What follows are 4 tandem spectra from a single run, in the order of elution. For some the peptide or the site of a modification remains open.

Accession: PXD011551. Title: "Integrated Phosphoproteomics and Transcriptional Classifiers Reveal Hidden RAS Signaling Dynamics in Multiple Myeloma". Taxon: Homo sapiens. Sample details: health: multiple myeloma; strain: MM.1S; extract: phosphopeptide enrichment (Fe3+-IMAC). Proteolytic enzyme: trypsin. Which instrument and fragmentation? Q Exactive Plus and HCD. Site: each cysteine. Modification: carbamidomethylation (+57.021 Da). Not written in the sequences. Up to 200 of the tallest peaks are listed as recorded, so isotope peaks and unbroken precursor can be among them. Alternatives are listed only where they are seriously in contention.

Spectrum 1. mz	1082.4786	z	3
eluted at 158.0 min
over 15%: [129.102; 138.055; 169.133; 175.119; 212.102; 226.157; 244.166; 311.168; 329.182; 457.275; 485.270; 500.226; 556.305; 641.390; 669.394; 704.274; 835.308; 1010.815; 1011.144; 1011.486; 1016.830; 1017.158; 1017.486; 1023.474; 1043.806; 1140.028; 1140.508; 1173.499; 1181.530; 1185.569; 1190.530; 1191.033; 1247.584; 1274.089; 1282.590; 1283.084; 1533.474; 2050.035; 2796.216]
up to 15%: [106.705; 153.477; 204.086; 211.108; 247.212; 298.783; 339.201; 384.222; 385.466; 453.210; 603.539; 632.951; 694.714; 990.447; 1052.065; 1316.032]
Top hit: no confident match

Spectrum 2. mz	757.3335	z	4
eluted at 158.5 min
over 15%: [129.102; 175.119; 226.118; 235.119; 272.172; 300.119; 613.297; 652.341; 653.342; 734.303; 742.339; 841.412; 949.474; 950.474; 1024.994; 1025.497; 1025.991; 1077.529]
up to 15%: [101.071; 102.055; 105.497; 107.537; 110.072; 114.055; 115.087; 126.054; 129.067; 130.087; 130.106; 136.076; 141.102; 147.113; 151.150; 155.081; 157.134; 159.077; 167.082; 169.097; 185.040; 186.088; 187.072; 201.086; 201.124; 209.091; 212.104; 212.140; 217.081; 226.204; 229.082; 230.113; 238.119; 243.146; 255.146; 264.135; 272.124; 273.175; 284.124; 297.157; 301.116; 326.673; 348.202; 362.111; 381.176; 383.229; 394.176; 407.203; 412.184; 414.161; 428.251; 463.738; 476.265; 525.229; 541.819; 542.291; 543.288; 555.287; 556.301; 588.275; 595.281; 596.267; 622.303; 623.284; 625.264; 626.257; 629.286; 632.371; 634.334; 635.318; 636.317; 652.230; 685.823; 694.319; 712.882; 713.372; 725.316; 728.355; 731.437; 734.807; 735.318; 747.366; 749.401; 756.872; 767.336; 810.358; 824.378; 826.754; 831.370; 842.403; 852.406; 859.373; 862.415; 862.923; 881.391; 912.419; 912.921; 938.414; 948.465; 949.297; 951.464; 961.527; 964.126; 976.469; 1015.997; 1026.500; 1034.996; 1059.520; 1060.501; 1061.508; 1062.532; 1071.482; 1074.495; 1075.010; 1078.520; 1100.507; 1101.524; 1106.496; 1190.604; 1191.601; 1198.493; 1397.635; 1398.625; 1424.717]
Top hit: ADANKAEVPGAT(ph)GGDS(ph)PHLQPAEPPGEPR as its M+1 isotope
Match probability: 85%
Assigned peaks: [(101.071, "imm. Q"), (102.055, "imm. E"), (110.072, "imm. H"), (159.077, "a2"), (175.119, "y1"), (187.072, "b2"), (226.118, "PGA internal"), (230.113, "a3"), (255.146, "y2-NH3"), (272.172, "y2"), (273.175, "y2 isotope"), (284.124, "PGE internal"), (297.157, "QPA internal"), (301.116, "DAN internal"), (326.673, "y6^2"), (348.202, "PHL internal"), (381.176, "EPPG internal"), (428.251, "KAEV internal"), (555.287, "y5"), (634.334, "y6-H2O"), (635.318, "y6-NH3"), (636.317, "y6-NH3 isotope"), (652.341, "y6"), (653.342, "y6 isotope"), (747.366, "y14-H3PO4^2"), (852.406, "y8"), (949.474, "y9"), (950.474, "y9 isotope"), (1059.520, "y10-H2O"), (1060.501, "y10-NH3"), (1061.508, "y10-NH3 isotope"), (1077.529, "y10"), (1190.604, "y11"), (1191.601, "y11 isotope"), (1424.717, "y13")]

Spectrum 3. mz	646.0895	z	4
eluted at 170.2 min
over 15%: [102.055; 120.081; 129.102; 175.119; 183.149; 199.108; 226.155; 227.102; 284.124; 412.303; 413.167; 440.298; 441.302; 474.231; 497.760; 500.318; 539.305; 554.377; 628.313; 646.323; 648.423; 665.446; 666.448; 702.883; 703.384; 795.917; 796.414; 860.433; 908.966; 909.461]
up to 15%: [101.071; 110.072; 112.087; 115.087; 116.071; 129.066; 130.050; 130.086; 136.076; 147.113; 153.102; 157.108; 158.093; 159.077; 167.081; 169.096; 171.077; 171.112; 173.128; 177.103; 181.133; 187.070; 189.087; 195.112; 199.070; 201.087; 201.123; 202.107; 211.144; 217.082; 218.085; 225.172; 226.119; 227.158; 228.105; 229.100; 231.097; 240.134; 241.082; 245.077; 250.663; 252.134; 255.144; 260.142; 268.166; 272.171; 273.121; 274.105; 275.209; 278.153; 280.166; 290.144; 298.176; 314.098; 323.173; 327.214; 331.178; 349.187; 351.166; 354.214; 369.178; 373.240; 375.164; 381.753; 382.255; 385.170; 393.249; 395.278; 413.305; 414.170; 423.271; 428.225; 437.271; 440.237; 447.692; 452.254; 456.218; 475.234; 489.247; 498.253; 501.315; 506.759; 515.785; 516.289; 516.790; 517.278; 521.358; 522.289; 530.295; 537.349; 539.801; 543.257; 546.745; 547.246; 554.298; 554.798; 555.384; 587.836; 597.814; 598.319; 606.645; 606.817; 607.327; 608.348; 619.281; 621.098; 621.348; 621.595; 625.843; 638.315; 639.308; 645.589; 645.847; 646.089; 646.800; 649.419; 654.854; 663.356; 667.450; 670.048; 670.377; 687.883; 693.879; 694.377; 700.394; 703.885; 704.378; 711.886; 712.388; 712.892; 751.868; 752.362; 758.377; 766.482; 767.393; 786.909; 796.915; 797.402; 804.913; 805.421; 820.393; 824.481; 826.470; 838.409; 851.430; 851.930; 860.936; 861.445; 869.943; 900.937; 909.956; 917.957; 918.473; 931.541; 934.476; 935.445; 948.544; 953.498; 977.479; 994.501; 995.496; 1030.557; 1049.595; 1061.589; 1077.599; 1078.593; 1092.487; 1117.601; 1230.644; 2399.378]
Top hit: RLGLPKPEGEPLSLPTPRS(ph)PSDR as its M+2 isotope
Match probability: 95%
Assigned peaks: [(102.055, "imm. E"), (112.087, "imm. R-NH3"), (157.108, "y1-H2O"), (158.093, "y1-NH3"), (159.077, "EG-CO internal"), (171.112, "LG internal"), (173.128, "LS-CO internal"), (175.119, "y1"), (183.149, "LP-CO internal"), (187.070, "EG internal"), (199.108, "PT internal"), (201.123, "LS internal"), (211.144, "LP internal"), (226.155, "PK internal"), (227.102, "PE internal"), (227.158, "PK internal isotope"), (228.105, "PE internal isotope"), (268.166, "GLP internal"), (273.121, "y2-NH3"), (280.166, "PLS-H2O internal"), (284.124, "PEG internal"), (290.144, "y2"), (298.176, "PLS internal"), (327.214, "b3"), (373.240, "b7-NH3^2"), (381.753, "b7^2"), (382.255, "b7^2 isotope"), (412.303, "a4"), (413.167, "PEGE internal"), (413.305, "a4 isotope"), (414.170, "PEGE internal isotope"), (423.271, "b4-NH3"), (437.271, "b8-H2O^2"), (440.298, "b4"), (441.302, "b4 isotope"), (447.692, "y7^2"), (452.254, "PKPE internal"), (456.218, "y4-H2O"), (474.231, "y4"), (475.234, "y4 isotope"), (497.760, "y9-H3PO4^2"), (530.295, "b10-H2O^2"), (537.349, "b5"), (539.305, "b10^2"), (543.257, "y5-H3PO4"), (546.745, "y9^2"), (547.246, "y9^2 isotope"), (554.298, "y10-H3PO4^2"), (554.798, "y10-H3PO4^2 isotope"), (587.836, "b11^2"), (597.814, "y11-H3PO4^2"), (598.319, "y11-H3PO4^2 isotope"), (621.098, "precursor-H3PO4^4"), (621.348, "precursor-H3PO4^4 isotope"), (621.595, "precursor-H3PO4^4 2nd isotope"), (638.315, "PKPEGE internal"), (645.589, "precursor^4"), (648.423, "b6-NH3"), (665.446, "b6"), (666.448, "b6 isotope"), (667.450, "b6 2nd isotope"), (702.883, "y13-H3PO4^2"), (703.384, "y13-H3PO4^2 isotope"), (703.885, "y13-H3PO4^2 2nd isotope"), (751.868, "y13^2"), (795.917, "y15-H3PO4^2"), (796.414, "y15-H3PO4^2 isotope"), (796.915, "y15-H3PO4^2 2nd isotope"), (860.433, "y16-H3PO4^2"), (860.936, "y16-H3PO4^2 isotope"), (908.966, "y17-H3PO4^2"), (909.461, "y17-H3PO4^2 isotope"), (909.956, "y17-H3PO4^2 2nd isotope"), (931.541, "b9-NH3"), (994.501, "y9-H3PO4"), (995.496, "y9-H3PO4 isotope"), (1077.599, "b10"), (1078.593, "b10 isotope"), (1092.487, "y9")]

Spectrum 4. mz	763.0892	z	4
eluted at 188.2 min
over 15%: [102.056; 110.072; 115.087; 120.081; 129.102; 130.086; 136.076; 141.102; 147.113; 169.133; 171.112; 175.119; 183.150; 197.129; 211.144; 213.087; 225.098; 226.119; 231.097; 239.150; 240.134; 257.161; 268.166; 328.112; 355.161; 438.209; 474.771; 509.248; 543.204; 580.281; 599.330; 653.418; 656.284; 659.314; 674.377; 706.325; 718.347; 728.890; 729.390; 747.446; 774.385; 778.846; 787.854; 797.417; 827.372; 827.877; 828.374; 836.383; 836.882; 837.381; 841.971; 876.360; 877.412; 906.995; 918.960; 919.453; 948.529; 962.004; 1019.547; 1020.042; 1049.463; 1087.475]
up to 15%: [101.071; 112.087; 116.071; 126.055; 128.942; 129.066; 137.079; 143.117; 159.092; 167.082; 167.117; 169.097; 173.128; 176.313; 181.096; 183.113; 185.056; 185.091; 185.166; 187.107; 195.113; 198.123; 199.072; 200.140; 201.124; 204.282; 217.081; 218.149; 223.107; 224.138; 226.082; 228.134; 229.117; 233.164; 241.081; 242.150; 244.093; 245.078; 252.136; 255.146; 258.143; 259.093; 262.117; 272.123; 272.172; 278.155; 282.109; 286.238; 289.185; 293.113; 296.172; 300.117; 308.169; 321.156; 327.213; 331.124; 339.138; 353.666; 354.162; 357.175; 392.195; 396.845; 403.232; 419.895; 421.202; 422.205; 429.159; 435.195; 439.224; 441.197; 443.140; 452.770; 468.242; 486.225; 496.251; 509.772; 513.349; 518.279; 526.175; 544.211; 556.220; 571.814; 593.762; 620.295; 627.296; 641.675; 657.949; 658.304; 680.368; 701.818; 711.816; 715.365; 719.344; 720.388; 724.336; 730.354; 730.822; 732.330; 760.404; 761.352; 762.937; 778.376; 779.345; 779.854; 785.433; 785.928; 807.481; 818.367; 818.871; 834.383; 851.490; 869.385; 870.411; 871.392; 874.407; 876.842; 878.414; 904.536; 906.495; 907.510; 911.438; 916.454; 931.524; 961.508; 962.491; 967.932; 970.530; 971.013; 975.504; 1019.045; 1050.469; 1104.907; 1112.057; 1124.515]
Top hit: SHNVAAGSYEAPLPPGS(ph)FHGDFAYGTYR as its M+1 isotope
Match probability: 95%
Assigned peaks: [(102.056, "imm. E"), (110.072, "imm. H"), (112.087, "imm. R-NH3"), (120.081, "imm. F"), (136.076, "imm. Y"), (137.079, "imm. Y isotope"), (175.119, "y1"), (225.098, "b2"), (242.150, "VAA internal"), (321.156, "y2-NH3"), (339.138, "b3"), (353.666, "b8-H2O^2"), (354.162, "b8-NH3^2"), (422.205, "y3-NH3"), (435.195, "b9-H2O^2"), (438.209, "b4"), (439.224, "y3"), (496.251, "y4"), (509.248, "b5"), (580.281, "b6"), (593.762, "y10^2"), (658.304, "y11-H2O^2"), (659.314, "y5"), (701.818, "y12-H3PO4^2"), (706.325, "b8-H2O"), (724.336, "b8"), (730.354, "y6"), (778.846, "y14-H3PO4^2"), (779.345, "y14-H3PO4^2 isotope"), (827.372, "y15-H3PO4^2"), (827.877, "y15-H3PO4^2 isotope"), (828.374, "y15-H3PO4^2 2nd isotope"), (869.385, "b9-H2O"), (876.360, "y15^2"), (877.412, "y7"), (878.414, "y7 isotope"), (1049.463, "y9"), (1050.469, "y9 isotope"), (1087.475, "b11")]